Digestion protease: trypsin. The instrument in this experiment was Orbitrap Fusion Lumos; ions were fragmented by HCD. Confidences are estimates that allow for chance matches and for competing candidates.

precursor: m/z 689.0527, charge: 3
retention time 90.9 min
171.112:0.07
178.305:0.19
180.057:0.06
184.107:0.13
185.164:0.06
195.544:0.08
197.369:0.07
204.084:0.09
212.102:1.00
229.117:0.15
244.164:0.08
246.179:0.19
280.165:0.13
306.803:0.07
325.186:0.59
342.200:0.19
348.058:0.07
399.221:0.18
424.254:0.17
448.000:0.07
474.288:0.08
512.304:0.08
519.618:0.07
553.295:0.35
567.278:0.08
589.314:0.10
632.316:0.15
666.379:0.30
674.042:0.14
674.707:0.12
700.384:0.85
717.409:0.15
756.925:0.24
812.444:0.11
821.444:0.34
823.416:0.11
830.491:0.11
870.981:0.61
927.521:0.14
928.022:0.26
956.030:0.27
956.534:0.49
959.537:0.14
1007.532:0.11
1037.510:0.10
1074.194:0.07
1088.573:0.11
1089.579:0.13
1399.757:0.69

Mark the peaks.
y2 +VK 246.179 | y5 +VDE 589.314 | y6 +K 717.409 | y7 +L 830.491 | y8 +E 959.537 | y9 +E 1088.573 | y12 +PTL 1399.757 | y12²⁺ 700.384 | y13²⁺ +L 756.925 | y14²⁺ +E 821.444 | y15²⁺ +V 870.981 | y16²⁺ +I 927.521 | y17²⁺ +G 956.030 | b2 +(+57.02)-PG 212.102 | b3 +I 325.186 | b4 +V 424.254 | b5 +E 553.295 | b6 +L 666.379 | y14-H2O²⁺ 812.444 | a2 184.107 | GI internal 171.112 | VE internal 229.117 | IVE internal 342.200 | GIVE internal 399.221 | y16²⁺ isotope 928.022 | y17²⁺ isotope 956.534 | y9 isotope 1089.579

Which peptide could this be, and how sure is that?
{"(+57.02)-PGIVELPTLEELKVDEVK": "85%"}

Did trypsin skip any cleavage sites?
1, on the C-terminal side of K13.

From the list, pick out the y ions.
y2, y5, y6, y7, y8, y9, y12, y13, y14, y15, y16 and y17.